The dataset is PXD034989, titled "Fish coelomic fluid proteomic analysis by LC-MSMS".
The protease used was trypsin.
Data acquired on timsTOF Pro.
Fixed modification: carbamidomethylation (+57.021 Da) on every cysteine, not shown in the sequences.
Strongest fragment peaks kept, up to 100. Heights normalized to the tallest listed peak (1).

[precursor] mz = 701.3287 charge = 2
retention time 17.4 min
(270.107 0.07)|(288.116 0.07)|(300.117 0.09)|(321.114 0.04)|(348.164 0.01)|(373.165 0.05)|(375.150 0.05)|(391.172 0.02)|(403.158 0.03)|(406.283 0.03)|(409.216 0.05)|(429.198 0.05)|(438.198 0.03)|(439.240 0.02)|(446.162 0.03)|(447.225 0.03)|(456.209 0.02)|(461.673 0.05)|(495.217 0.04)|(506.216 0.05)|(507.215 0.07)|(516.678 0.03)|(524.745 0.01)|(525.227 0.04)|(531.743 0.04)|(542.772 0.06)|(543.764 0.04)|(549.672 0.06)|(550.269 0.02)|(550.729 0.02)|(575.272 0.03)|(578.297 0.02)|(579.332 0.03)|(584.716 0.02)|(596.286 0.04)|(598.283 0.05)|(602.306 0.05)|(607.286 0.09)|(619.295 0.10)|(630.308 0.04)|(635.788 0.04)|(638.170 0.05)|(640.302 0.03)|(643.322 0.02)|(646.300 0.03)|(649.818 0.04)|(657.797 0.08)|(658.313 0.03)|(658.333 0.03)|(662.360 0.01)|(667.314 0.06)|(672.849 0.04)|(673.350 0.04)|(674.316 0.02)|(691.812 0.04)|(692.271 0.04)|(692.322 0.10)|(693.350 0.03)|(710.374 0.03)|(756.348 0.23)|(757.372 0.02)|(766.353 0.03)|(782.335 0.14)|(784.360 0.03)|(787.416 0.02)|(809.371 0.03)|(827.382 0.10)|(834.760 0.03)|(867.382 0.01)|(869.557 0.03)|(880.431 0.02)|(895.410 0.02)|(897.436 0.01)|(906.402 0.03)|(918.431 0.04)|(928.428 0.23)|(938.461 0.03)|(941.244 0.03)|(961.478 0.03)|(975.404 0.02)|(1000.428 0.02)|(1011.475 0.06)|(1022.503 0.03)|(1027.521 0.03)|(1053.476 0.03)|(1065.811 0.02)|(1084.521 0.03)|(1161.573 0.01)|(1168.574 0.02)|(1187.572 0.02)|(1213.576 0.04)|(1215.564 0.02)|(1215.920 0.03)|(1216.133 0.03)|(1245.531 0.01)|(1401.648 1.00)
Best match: STEGVTAHLDEDK, probability 0.99
Formula: C57H92N16O25
Monoisotopic mass: 1400.6420 Da
Mass error: +0.6 ppm
Bond coverage: 9 of 12
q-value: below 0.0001
Neutral mass: 1400.643 Da
Stretches of unproven order: S1-T2, E11-K13
Assignments:
300.12 b3-H2O
373.17 y3-H2O
375.15 b4
409.22 internal-VTAH
456.21 b5-H2O
495.22 internal-HLDE
506.22 y4
542.77 y10^2+
575.27 b6
598.28 y11-H2O^2+
607.29 y11^2+
619.30 y5
646.30 b7
692.32 p-H2O^2+
756.35 y6
809.37 y7-H2O
827.38 y7
928.43 y8
1011.48 b10
1027.52 y9
1084.52 y10
1213.58 y11
1401.65 p